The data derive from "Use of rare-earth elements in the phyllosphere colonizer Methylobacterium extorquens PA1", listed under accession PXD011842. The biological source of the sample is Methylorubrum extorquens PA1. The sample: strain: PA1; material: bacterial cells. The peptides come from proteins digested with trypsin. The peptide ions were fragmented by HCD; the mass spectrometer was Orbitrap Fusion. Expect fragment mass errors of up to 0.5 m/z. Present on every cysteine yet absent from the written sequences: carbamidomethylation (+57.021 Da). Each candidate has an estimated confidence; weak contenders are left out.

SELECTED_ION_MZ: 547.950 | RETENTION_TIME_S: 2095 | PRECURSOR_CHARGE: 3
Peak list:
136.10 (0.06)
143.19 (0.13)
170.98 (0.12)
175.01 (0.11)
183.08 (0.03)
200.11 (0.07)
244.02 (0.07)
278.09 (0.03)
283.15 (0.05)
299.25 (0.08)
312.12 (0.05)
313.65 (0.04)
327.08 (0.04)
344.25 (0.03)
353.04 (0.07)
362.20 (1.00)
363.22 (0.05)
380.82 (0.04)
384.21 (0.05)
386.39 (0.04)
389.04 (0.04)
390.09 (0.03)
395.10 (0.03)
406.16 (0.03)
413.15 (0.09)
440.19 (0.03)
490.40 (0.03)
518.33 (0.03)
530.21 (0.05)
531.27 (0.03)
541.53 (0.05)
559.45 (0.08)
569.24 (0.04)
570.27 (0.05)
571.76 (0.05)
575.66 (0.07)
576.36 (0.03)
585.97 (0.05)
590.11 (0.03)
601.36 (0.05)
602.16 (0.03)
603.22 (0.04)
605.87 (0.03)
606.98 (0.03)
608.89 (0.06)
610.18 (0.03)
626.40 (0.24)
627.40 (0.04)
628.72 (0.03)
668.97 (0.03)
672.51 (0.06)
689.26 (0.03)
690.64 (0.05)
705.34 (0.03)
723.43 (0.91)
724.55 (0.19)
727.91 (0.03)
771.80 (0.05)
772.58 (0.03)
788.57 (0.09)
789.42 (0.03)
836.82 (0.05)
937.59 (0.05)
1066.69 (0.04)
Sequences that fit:
  VAQYNETLPGGVTHR: high
PTMs: none | Elemental formula: C71H112N22O23 | Intensity explained: 62% | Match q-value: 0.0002 | Precursor neutral mass: 1640.828 Da
Fragment ions: 362.20 is y7++, 723.43 is y7, 626.40 is y6, 724.55 is y7 M+1, 143.19 is a2, 170.98 is b2, 175.01 is y1, 413.15 is y3, 299.25 is b3, 136.10 is immonium Y, 672.51 is y12++, 312.12 is y2, 937.59 is y9, 627.40 is y6 M+1, 569.24 is y5, 1066.69 is y10, 705.34 is b6, 576.36 is b5